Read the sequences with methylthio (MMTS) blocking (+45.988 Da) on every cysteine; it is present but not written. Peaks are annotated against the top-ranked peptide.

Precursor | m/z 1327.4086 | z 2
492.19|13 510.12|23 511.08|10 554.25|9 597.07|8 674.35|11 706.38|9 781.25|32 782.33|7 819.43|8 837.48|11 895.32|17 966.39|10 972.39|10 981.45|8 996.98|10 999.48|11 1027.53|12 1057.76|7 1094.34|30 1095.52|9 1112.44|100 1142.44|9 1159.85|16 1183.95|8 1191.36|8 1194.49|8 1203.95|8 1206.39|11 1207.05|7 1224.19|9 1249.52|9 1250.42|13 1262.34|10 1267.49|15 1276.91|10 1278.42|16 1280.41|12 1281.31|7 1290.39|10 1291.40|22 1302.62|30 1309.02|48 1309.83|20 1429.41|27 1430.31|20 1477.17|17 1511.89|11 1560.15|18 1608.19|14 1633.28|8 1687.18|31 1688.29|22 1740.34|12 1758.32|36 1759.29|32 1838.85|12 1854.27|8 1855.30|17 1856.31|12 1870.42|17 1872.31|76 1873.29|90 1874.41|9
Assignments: y5 510.12, y6 +S 597.07, y8 +PS 781.25, y9 +N 895.32, y10 +A 966.39, y11 +Q 1094.34, y12 +W 1280.41, y13 +C 1429.41, y15 +GF 1633.28, b12 1224.19, b15 +CWQ 1687.18, b16 +A 1758.32, b17 +N 1872.31, y12-H2O 1262.34, b12-NH3 1207.05, b16-H2O 1740.34, b17-H2O 1854.27, b17-NH3 1855.30, y5 13C 511.08, y8 13C 782.33, y11 13C 1095.52, y12 13C 1281.31, y13 13C 1430.31, b15 13C 1688.29, b16 13C 1759.29, b17-NH3 13C 1856.31, b17 13C 1873.29
Best candidate: GDGSM(ox)GNCCSGFCWQANPSSPGSCT with an M+1 precursor
Probability: 85%
Mods: oxidation on M5
Formula: C100H149N29O38S9
Calculated mass: 2651.8105 Da
Matched intensity: 50%
Bond coverage: 9 of 24
Source protein: Putative antimicrobial knottin protein Btk-3 (btk-3, Q2PQC8)
Location: 35-59
Order not fixed by the main ion series: G1-S10, G11-F12, P18-S19, P21-T25

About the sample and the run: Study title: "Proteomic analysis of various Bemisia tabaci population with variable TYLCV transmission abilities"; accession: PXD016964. Taxonomy: Bemisia tabaci. Sample conditions: material: whole adult insects; medium: cotton seedlings. Protease for the digest: trypsin. Note that the instrument was LTQ Orbitrap Velos. Fragments were measured at unit resolution, so match them within 0.5 m/z.